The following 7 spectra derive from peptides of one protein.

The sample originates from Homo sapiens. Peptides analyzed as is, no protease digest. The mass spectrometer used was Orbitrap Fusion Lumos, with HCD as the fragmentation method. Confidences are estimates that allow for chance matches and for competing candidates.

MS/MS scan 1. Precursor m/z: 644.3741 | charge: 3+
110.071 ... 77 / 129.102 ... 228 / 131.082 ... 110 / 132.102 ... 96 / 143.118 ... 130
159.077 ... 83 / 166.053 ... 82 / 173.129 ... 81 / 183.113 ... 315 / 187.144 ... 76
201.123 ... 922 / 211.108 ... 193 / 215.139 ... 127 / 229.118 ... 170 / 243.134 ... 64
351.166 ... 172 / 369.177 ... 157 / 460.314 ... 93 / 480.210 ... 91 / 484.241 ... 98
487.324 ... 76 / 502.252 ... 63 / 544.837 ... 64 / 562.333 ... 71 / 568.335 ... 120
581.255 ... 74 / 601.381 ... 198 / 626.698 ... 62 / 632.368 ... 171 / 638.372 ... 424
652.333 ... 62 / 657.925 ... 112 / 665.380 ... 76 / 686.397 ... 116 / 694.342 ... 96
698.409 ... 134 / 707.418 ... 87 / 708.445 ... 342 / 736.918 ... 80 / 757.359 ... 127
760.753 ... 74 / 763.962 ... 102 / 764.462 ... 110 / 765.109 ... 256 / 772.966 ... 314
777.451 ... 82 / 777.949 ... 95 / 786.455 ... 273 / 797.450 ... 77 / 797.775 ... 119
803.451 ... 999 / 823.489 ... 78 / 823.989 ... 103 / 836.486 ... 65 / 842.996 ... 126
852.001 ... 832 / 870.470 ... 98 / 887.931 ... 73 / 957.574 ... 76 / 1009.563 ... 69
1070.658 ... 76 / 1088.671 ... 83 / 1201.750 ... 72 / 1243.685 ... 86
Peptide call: EVGTETIIDKSKAVKTVL - 0.99
Fragment assignments:
132.102 y1+
460.314 y4+
487.324 y9++
1088.671 y10+
544.837 y10++
1201.750 y11+
601.381 y11++
657.925 y12++
708.445 y13++
772.966 y14++
823.489 y15++
852.001 y16++
568.335 y16+++
229.118 b2+
1070.658 y10-H2O+
763.962 y14-H2O++
842.996 y16-H2O++
211.108 b2-H2O+
369.177 b4-H2O+
201.123 a2+
638.372 precursor-H2O+++
131.082 int. GT-CO
159.077 int. GT
187.144 int. TI-CO
215.139 int. TI
764.462 y14-H2O++ iso1
823.989 y15++ iso1

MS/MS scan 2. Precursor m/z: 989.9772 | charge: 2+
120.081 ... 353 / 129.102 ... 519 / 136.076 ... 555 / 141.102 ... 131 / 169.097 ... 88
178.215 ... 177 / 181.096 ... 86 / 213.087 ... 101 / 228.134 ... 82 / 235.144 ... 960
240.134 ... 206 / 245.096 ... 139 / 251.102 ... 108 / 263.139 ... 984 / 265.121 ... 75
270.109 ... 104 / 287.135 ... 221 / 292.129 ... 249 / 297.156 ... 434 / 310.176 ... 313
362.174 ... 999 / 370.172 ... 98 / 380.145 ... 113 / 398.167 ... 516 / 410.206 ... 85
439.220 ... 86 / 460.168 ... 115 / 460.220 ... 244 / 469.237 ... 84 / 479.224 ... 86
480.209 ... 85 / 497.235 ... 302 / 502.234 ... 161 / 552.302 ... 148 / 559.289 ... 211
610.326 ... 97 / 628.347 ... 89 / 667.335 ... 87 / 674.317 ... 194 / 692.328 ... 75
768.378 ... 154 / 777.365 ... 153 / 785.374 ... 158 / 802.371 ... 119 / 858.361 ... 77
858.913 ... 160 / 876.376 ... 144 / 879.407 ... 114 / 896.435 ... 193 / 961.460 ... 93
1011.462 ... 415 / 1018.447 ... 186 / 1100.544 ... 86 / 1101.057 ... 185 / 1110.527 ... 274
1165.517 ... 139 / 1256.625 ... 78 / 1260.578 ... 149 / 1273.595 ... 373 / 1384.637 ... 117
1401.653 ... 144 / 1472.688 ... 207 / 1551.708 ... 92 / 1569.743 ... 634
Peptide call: VYFPAQYVDQTDLEKY - 0.99
Fragment assignments:
310.176 y2+
439.220 y3+
552.302 y4+
667.335 y5+
768.378 y6+
896.435 y7+
1011.462 y8+
1110.527 y9+
1273.595 y10+
1401.653 y11+
1472.688 y12+
1569.743 y13+
785.374 y13++
858.913 y14++
263.139 b2+
410.206 b3+
879.407 y7-NH3+
497.235 y8-H2O++
1384.637 y11-NH3+
692.328 y11-H2O++
235.144 a2+
141.102 int. PA-CO
169.097 int. PA
292.129 int. QY
297.156 int. PAQ
460.168 int. DQTD
460.220 int. PAQY
559.289 int. PAQYV
674.317 int. PAQYVD
120.081 imm F
136.076 imm Y

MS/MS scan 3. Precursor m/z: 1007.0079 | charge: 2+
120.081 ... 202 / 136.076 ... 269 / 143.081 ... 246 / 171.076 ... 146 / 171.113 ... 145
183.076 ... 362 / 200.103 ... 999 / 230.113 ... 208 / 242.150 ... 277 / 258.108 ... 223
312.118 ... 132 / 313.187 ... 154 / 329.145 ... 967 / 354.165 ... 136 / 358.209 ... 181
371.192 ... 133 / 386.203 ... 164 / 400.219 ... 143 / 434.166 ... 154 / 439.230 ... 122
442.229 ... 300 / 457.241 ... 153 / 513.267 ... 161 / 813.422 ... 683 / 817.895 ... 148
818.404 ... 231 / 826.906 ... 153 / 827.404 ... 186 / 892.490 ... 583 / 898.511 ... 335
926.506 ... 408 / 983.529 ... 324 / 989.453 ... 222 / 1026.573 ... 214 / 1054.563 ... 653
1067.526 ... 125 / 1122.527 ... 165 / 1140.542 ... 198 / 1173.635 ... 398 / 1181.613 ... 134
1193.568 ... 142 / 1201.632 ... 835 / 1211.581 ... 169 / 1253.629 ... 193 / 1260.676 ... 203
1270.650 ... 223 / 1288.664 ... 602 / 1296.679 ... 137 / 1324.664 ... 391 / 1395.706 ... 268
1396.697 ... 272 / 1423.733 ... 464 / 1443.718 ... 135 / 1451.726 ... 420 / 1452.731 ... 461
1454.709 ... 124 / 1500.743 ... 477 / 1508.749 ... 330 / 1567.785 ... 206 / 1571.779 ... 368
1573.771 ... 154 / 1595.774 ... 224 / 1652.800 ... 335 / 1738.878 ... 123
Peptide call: AQELAGSRIGAFSYGSGLAAS - 0.99
Fragment assignments:
1443.718 y15+
1500.743 y16+
1571.779 y17+
200.103 b2+
329.145 b3+
442.229 b4+
513.267 b5+
813.422 b8+
926.506 b9+
983.529 b10+
1054.563 b11+
1201.632 b12+
1288.664 b13+
1451.726 b14+
1508.749 b15+
1595.774 b16+
1652.800 b17+
826.906 b17++
230.113 y3-H2O+
400.219 y5-H2O+
183.076 b2-NH3+
312.118 b3-NH3+
1270.650 b13-H2O+
817.895 b17-H2O++
898.511 a9+
1026.573 a11+
1173.635 a12+
1260.676 a13+
1423.733 a14+
1567.785 a16+
143.081 int. AA
171.113 int. IG
242.150 int. LAG
258.108 int. QE
313.187 int. GLAA
371.192 int. QEL
120.081 imm F
136.076 imm Y
818.404 b17-H2O++ iso1
827.404 b17++ iso1
1452.731 b14+ iso1

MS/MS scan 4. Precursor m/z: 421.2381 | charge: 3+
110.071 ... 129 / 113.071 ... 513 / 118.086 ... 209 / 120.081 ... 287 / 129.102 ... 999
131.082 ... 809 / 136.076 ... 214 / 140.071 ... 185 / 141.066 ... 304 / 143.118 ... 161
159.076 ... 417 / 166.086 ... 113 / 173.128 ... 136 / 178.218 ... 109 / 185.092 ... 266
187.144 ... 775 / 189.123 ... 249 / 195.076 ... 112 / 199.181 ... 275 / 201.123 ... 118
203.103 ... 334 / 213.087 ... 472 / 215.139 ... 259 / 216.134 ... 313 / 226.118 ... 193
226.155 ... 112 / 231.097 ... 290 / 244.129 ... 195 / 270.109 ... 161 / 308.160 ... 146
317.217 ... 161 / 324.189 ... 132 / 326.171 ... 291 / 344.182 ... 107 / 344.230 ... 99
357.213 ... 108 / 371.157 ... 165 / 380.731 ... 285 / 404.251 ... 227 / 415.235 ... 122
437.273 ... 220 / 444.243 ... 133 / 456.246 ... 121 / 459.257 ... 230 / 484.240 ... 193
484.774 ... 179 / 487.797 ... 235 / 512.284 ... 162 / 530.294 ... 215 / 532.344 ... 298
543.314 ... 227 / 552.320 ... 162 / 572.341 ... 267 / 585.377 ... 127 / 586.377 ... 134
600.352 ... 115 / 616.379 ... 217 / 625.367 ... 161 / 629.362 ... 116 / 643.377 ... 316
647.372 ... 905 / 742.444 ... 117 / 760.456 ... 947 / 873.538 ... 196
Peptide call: GTETIIDKSKAV - 0.99
Fragment assignments:
118.086 y1+
189.123 y2+
317.217 y3+
404.251 y4+
532.344 y5+
647.372 y6+
324.189 y6++
760.456 y7+
380.731 y7++
873.538 y8+
437.273 y8++
487.797 y9++
552.320 y10++
159.076 b2+
629.362 y6-H2O+
742.444 y7-H2O+
543.314 y10-H2O++
141.066 b2-H2O+
270.109 b3-H2O+
371.157 b4-H2O+
484.240 b5-H2O+
131.082 a2+
415.235 precursor-H2O+++
187.144 int. TI-CO
203.103 int. TE-CO
213.087 int. TE-H2O
215.139 int. TI
216.134 int. KS
231.097 int. TE
244.129 int. DK
326.171 int. ETI-H2O
344.182 int. ETI
344.230 int. KSK
357.213 int. IDK
444.243 int. IDKS
459.257 int. DKSK

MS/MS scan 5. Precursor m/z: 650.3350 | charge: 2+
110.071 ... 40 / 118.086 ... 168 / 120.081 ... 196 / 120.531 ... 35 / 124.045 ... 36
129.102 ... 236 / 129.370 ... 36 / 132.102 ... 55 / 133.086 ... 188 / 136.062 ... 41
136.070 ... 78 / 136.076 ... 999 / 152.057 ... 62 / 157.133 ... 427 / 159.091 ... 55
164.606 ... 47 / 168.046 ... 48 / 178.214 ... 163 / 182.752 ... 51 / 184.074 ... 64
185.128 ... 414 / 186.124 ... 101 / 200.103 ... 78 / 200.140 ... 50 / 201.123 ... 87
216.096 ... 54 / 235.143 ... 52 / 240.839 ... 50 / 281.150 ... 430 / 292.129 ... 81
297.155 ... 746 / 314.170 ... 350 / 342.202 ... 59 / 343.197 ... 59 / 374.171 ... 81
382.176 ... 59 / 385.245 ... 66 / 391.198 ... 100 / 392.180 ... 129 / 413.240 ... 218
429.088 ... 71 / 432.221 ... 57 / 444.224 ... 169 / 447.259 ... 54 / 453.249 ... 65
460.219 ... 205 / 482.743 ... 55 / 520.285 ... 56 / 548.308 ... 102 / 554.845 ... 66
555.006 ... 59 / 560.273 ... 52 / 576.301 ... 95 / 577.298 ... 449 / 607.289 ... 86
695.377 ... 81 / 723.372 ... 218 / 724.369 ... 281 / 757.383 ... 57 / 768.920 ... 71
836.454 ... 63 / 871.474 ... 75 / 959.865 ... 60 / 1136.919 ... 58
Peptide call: ALEVYFPAQYV - 0.99
Fragment assignments:
118.086 y1+
281.150 y2+
577.298 y5+
724.369 y6+
185.128 b2+
314.170 b3+
413.240 b4+
576.301 b5+
723.372 b6+
391.198 y3-H2O+
392.180 y3-NH3+
560.273 y5-NH3+
157.133 a2+
385.245 a4+
548.308 a5+
695.377 a6+
200.103 int. AQ
292.129 int. QY
297.155 int. PAQ
342.202 int. LEV
444.224 int. FPAQ
460.219 int. PAQY
120.081 imm F
136.076 imm Y

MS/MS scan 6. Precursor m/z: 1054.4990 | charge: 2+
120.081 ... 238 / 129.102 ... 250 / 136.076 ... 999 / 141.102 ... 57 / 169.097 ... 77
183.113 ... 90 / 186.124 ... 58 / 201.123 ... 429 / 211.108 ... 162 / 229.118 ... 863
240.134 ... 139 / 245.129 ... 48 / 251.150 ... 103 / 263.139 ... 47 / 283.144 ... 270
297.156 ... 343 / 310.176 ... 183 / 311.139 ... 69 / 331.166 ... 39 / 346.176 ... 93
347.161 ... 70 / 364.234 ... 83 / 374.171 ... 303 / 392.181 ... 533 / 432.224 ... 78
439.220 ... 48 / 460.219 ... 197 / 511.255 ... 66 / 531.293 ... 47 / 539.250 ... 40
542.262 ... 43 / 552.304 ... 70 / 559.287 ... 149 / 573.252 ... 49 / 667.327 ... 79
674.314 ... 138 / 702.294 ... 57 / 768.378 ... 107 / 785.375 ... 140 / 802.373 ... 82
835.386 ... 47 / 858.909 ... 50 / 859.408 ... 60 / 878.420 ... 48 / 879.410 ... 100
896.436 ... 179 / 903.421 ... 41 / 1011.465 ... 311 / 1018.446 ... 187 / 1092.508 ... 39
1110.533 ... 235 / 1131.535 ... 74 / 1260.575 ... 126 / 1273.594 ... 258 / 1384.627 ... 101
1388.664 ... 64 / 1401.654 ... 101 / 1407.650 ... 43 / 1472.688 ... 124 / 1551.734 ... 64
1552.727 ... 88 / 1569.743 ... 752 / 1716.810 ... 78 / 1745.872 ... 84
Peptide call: EVYFPAQYVDQTDLEKY - 0.99
Fragment assignments:
310.176 y2+
439.220 y3+
552.304 y4+
667.327 y5+
768.378 y6+
896.436 y7+
1011.465 y8+
1110.533 y9+
1273.594 y10+
1401.654 y11+
1472.688 y12+
1569.743 y13+
785.375 y13++
1716.810 y14+
858.909 y14++
229.118 b2+
392.181 b3+
539.250 b4+
878.420 y7-H2O+
879.410 y7-NH3+
1384.627 y11-NH3+
1551.734 y13-H2O+
1552.727 y13-NH3+
211.108 b2-H2O+
374.171 b3-H2O+
201.123 a2+
511.255 a4+
141.102 int. PA-CO
169.097 int. PA
245.129 int. FP
263.139 int. VY
283.144 int. YF-CO
297.156 int. PAQ
311.139 int. YF
460.219 int. PAQY
559.287 int. PAQYV
674.314 int. PAQYVD
120.081 imm F
136.076 imm Y
859.408 y14++ iso1

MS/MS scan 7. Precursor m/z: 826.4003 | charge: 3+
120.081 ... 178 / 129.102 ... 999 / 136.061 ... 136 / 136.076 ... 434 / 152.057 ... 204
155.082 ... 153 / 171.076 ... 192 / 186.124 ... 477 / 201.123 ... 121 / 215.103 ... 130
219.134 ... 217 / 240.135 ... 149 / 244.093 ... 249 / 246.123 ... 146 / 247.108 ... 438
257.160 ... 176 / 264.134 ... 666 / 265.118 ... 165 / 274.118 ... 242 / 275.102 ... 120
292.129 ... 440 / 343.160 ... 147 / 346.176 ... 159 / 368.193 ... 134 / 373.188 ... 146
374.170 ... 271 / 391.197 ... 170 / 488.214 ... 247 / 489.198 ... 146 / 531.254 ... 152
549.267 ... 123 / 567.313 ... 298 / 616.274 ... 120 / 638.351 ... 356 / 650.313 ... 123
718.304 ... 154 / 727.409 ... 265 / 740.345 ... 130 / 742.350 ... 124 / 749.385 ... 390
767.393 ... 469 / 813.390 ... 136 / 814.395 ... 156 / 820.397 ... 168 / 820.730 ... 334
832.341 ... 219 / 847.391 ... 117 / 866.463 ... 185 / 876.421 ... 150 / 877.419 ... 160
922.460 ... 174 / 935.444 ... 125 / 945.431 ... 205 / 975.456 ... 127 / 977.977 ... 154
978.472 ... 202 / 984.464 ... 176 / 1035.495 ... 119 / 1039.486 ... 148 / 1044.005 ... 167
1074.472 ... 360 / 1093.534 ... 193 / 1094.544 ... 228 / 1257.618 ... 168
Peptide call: QYVDQTDLEKYNNVEAGKYTV - 0.99
Fragment assignments:
219.134 y2+
567.313 y5+
638.351 y6+
767.393 y7+
866.463 y8+
1094.544 y10+
1257.618 y11+
922.460 y16++
1044.005 y18++
1093.534 y19++
292.129 b2+
391.197 b3+
201.123 y2-H2O+
749.385 y7-H2O+
977.977 y17-NH3++
1035.495 y18-NH3++
274.118 b2-H2O+
275.102 b2-NH3+
373.188 b3-H2O+
374.170 b3-NH3+
488.214 b4-H2O+
489.198 b4-NH3+
616.274 b5-H2O+
718.304 b6-NH3+
832.341 b7-H2O+
945.431 b8-H2O+
1074.472 b9-H2O+
740.345 b12-H2O++
847.391 b14-NH3++
975.456 b17-H2O++
1039.486 b18-H2O++
264.134 a2+
820.397 precursor-H2O+++
820.730 precursor-NH3+++
186.124 int. GK
215.103 int. VD
244.093 int. DQ
247.108 int. YT-H2O
257.160 int. AGK
265.118 int. YT
343.160 int. VDQ
136.076 imm Y
978.472 y17-NH3++ iso1

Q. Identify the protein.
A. Hydroxymethylglutaryl-CoA synthase, mitochondrial (HMGCS2, P54868).

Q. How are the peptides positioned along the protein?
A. ALEVYFPAQYV (58-68), EVYFPAQYVDQTDLEKY (60-76), VYFPAQYVDQTDLEKY (61-76), QYVDQTDLEKYNNVEAGKYTV (66-86), EVGTETIIDKSKAVKTVL (128-145), GTETIIDKSKAV (130-141), AQELAGSRIGAFSYGSGLAAS (399-419).

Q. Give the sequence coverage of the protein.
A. They cover 13% of the protein, 68 of its 508 residues.